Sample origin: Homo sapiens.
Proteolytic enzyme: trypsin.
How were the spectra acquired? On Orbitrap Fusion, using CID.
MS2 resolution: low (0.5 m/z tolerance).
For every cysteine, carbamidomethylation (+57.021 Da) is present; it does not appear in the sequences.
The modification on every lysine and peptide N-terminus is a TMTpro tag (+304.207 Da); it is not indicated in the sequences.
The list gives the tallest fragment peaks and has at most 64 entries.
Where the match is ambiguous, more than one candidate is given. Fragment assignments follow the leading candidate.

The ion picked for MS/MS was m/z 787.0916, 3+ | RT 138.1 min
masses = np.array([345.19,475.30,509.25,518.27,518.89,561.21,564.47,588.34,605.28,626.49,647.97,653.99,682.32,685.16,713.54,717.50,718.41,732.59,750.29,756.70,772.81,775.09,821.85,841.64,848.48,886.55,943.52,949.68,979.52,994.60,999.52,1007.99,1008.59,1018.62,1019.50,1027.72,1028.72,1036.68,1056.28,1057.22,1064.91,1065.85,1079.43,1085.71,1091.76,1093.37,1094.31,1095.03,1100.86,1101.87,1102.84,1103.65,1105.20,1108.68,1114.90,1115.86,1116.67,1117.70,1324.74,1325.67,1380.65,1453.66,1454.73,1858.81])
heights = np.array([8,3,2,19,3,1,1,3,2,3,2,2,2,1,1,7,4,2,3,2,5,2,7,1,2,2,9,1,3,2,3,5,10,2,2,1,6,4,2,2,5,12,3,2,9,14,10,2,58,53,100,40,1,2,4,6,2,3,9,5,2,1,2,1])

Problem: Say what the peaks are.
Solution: 345.19 = y3 +GLR; 518.27 = y6^2 +EKE; 626.49 = y8^2 +TD; 1380.65 = y9 +E; 821.85 = y11^2 +MM; 475.30 = b2 +GL; 588.34 = b3 +L; 717.50 = b4 +E; 848.48 = b5 +M; 979.52 = b6 +M; 1324.74 = b9 +ETD; 1453.66 = b10 +E; 1007.99 = b12^2 +KE; 1036.68 = b13^2 +G; 1093.37 = b14^2 +L; 1018.62 = y6-17; 653.99 = b9-18^2; 1019.50 = y6-17 iso1; 1325.67 = b9 iso1

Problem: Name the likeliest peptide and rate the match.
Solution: GLLEMMETDEKEGLR - 0.99

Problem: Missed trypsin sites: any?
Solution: Uncut after K11; total 1.

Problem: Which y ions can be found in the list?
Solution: y3, y6, y8, y9 and y11.